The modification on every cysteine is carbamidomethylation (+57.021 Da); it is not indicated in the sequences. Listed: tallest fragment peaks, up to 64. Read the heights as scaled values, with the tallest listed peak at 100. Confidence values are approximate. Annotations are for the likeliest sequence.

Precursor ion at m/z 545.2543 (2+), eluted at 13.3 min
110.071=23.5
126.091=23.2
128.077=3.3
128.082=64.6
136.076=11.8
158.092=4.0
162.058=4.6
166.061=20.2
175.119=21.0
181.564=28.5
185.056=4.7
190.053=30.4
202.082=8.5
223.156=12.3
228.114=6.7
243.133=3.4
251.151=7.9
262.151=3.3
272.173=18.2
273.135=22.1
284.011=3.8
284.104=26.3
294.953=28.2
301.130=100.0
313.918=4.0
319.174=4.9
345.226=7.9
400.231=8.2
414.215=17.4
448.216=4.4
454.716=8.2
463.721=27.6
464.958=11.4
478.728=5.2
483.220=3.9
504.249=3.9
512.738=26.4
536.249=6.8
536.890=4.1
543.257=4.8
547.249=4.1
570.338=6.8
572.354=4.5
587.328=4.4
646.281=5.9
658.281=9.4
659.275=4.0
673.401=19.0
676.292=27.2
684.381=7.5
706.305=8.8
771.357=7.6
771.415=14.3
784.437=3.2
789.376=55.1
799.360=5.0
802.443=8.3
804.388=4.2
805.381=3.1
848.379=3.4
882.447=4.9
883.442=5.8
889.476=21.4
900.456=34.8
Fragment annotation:
y1 175.119
y2 272.173
y3 400.231
y4 570.338
y5 684.381
y6 771.415
y7 900.456
b1 190.053
y1-NH3 158.092
y7-H2O 882.447
a1 162.058
parent-H2O²⁺ 536.249
immonium K(ac)-NH3 126.091
Suggested sequence: [Acetyl]-M[Oxidation]ESNK[Acetyl]QPR
Certainty: 0.99
Elemental formula: C43H72N14O17S
Monoisotopic mass: 1088.4921 Da
Error: +1.8 ppm
Share of listed intensity explained: 20%
From protein: Mitochondrial phosphate carrier protein 2 (PIC2, P40035)
Location: 1-8
Observed mass: 1088.494 Da
Order not fixed by the main ion series: none

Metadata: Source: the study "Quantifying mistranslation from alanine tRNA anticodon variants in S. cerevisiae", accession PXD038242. The material is from Saccharomyces cerevisiae. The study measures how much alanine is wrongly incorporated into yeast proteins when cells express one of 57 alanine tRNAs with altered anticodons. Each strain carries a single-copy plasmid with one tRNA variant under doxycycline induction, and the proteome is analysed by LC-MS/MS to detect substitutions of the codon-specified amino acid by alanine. Recorded for this sample: material: cells; medium: medium lacking leucine and uracil. Digestion protease: trypsin. MS/MS on Orbitrap Eclipse, fragmentation by HCD.